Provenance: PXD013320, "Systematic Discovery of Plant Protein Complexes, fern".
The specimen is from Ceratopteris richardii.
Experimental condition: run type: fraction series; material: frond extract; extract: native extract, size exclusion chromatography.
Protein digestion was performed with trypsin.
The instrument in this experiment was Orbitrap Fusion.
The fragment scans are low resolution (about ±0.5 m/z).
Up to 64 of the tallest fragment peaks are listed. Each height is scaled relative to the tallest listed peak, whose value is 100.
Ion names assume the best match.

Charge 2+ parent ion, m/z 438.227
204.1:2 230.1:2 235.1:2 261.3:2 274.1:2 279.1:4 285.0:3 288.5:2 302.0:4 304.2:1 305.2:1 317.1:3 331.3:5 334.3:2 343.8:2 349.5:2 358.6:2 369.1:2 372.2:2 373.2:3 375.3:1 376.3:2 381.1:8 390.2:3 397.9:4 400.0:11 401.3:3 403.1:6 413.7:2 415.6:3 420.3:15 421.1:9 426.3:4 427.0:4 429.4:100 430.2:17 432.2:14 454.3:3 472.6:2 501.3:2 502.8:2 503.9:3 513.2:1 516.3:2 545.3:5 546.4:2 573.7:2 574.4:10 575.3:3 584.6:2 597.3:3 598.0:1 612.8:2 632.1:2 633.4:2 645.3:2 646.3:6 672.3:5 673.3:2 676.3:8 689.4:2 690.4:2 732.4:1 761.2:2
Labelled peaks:
317.1,y3
432.2,y4
545.3,y5
646.3,y6
381.1,y7++
230.1,b3
672.3,b7
429.4,parent-H2O++
546.4,y5 iso1
673.3,b7 iso1
Leading candidate: GGDTLDLGK, firm
Share of listed intensity explained: 44%
Cleavages seen: 6 of 8
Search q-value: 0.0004
Protein: Flavodoxin-like domain-containing protein (KP509_22G003200, A0A8T2S5E4)
Protein positions: 199-207
Order not fixed by the main ion series: G8-K9